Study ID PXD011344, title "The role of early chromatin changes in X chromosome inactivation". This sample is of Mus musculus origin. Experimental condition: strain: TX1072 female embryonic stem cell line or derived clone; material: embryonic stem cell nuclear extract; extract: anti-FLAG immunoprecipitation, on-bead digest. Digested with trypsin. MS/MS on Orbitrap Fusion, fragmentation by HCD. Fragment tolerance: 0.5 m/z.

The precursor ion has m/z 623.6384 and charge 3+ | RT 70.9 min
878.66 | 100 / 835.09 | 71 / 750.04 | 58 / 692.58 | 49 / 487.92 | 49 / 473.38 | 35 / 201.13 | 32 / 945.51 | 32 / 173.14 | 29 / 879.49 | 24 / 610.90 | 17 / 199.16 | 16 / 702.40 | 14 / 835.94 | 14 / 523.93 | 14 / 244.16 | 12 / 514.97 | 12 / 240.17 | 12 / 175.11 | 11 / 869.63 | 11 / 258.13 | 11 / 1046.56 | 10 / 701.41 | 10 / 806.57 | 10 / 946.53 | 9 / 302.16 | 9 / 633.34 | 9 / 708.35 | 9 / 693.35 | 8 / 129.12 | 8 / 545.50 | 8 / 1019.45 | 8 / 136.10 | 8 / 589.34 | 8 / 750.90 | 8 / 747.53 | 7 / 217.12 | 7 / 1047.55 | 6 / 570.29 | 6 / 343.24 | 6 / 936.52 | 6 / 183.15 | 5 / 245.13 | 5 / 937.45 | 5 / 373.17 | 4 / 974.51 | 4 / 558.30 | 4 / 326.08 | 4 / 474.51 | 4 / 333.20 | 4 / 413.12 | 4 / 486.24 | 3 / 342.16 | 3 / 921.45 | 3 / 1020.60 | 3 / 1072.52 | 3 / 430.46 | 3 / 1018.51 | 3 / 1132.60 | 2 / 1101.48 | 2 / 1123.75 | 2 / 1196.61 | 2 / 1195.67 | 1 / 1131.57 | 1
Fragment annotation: imm. Y 136.10; a2 173.14; y1 175.11; b2-H2O 183.15; b2 201.13; b3-H2O 240.17; b3 258.13; a4 343.24; y9(2+) 487.92; y10(2+) 545.50; y11(2+) 610.90; y12(2+) 692.58; y6 747.53; y13(2+) 750.04; y14(2+) 806.57; y15(2+) 835.09; y16-H2O(2+) 869.63; y16(2+) 878.66; y9 974.51; y10-NH3 1072.52
Leading candidate: ISGLDYMDGGLLMGRDR, probability 99%
Modified residues: none; Monoisotopic mass: 1867.8921 Da; Mass error: +0.7 ppm; Matched intensity: 58%; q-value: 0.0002; Source protein: Signal-induced proliferation-associated 1-like protein 2 (Sipa1l2, Q80TE4); Protein positions: 259-275; Taxon: Mus musculus; Observed mass: 1867.893 Da